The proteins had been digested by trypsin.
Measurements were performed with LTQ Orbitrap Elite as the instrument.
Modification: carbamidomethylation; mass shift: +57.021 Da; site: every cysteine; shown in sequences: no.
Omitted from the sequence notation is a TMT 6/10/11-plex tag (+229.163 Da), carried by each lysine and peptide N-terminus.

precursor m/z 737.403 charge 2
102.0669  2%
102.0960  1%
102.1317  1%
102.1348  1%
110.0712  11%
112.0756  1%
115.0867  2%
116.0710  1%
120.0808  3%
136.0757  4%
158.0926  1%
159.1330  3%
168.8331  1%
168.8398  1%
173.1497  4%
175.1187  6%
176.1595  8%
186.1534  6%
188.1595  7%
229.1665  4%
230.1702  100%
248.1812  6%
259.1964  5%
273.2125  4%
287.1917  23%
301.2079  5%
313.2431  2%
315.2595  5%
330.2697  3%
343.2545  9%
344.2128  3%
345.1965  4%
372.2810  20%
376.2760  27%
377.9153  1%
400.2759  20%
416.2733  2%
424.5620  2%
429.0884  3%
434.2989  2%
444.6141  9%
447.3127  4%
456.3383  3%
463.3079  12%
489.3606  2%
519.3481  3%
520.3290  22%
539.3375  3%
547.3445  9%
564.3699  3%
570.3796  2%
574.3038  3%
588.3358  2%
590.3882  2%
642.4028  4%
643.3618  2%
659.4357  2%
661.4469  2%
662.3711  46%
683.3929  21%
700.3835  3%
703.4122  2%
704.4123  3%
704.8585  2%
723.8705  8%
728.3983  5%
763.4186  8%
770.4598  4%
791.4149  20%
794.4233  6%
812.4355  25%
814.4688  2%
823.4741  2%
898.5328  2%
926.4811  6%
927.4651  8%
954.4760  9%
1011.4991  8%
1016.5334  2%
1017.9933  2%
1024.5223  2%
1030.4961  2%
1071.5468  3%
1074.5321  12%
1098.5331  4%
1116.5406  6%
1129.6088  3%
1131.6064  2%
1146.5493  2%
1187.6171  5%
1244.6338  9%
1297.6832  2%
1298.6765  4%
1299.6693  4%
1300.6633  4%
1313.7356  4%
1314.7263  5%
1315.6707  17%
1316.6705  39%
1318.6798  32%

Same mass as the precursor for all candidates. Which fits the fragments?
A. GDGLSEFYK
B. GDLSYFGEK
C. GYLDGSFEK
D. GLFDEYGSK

D, namely GLFDEYGSK. Count of matched b and y ions: 5 for A, 4 for B, 4 for C and 16 for D.

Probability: 0.99
Labelled peaks: [(120.0808, "imm F"), (136.0757, "imm Y"), (230.1702, "tag ion"), (259.1964, "a(1)"), (287.1917, "b(1)"), (372.2810, "a(2)"), (376.2760, "y(1)"), (400.2759, "b(2)"), (463.3079, "y(2)"), (519.3481, "a(3)"), (520.3290, "y(3)"), (547.3445, "b(3)"), (662.3711, "b(4)"), (683.3929, "y(4)"), (728.3983, "p-H2O²⁺"), (763.4186, "a(5)"), (791.4149, "b(5)"), (794.4233, "y(5)-H2O"), (812.4355, "y(5)"), (926.4811, "a(6)"), (927.4651, "y(6)"), (954.4760, "b(6)"), (1011.4991, "b(7)"), (1074.5321, "y(7)"), (1098.5331, "b(8)"), (1187.6171, "y(8)")]